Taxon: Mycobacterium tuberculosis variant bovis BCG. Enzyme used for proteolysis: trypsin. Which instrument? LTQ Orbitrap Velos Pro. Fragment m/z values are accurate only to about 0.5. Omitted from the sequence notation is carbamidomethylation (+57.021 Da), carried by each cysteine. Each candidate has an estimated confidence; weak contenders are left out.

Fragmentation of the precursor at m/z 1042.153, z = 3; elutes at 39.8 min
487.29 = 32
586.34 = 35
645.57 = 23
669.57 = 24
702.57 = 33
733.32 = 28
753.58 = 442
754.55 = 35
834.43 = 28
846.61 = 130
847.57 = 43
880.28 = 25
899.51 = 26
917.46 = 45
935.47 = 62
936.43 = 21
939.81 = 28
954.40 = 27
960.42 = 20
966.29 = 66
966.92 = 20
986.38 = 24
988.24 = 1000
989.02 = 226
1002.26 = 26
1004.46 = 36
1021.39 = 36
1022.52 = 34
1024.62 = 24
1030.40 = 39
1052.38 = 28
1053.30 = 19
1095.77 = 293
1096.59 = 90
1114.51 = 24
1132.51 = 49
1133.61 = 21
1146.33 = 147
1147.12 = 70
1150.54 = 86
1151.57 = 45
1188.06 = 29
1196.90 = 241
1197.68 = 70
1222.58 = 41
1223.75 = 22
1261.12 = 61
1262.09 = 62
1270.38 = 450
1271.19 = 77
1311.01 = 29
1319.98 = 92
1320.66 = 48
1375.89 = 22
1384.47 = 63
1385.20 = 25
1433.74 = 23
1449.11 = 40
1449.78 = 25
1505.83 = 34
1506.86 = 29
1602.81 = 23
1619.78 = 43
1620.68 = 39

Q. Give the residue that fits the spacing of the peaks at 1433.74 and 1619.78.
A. Delta = 186.04; match: tryptophan (W) (residue mass 186.08).

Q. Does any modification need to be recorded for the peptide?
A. The answer is yes: oxidation on M6.

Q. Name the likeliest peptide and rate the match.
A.
- DIEEVM[+15.9949]TTSQPWWPADYGHYGPLFIR (very strong, 99%)

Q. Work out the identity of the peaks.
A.
487.29: b(4)
586.34: b(5)
645.57: y(5)
702.57: y(6)
733.32: b(6)
753.58: y(13)^2
834.43: b(7)
846.61: y(14)^2
935.47: b(8)
936.43: b(8) 13C
988.24: y(16)^2
1004.46: b(9)-18
1095.77: y(18)^2
1132.51: b(10)-18
1146.33: y(19)^2
1150.54: b(10)
1151.57: b(10) 13C
1196.90: y(20)^2
1222.58: y(10)
1223.75: y(10) 13C
1270.38: y(21)^2
1319.98: y(22)^2
1320.66: y(11)-17
1384.47: y(23)^2
1433.74: b(12)
1505.83: y(13)
1506.86: y(13) 13C
1619.78: b(13)
1620.68: b(13) 13C

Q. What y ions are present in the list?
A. y5, y6, y10, y13, y14, y16, y18, y19, y20, y21, y22 and y23.